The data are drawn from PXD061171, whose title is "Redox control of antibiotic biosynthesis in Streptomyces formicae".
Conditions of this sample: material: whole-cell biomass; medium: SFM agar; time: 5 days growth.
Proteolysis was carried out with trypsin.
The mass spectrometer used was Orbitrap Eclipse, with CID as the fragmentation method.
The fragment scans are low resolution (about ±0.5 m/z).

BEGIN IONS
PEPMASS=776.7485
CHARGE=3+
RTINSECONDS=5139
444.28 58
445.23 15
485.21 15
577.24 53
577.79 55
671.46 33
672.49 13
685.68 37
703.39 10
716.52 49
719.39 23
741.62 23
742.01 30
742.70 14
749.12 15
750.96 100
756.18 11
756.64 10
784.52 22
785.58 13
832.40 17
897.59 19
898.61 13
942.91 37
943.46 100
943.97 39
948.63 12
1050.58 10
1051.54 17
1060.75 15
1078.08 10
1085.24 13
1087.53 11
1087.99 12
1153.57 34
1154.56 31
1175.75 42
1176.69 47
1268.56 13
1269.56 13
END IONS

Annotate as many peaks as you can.
y4 at 444.28, y6 +C(+57.02)D at 719.39, y7 +L at 832.40, y8 2+ +H at 485.21, y10 +PS at 1153.57, y10 2+ at 577.24, y11 +D at 1268.56, y12 2+ +Y at 716.52, b4 at 671.46, b5 +L at 784.52, b6 +L at 897.59, b7 +Y at 1060.75, b8 +D at 1175.75, b11 2+ +PSH at 749.12, b14 2+ +LC(+57.02)D at 943.46, y4 isotope at 445.23, b4 isotope at 672.49, b5 isotope at 785.58, b6 isotope at 898.61, y10 isotope at 1154.56, y11 isotope at 1269.56

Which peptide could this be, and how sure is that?
(+304.21)-LGPVLLYDPSHLC(+57.02)DTPAR
Confidence: 99%
Lower-ranked matches: n/a

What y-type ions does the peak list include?
y4, y6, y7, y8, y10, y11 and y12.

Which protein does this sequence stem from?
TraD/TraG TraM recognition site domain-containing protein (KY5_3841, A0A291QAX2), residues 233 to 250.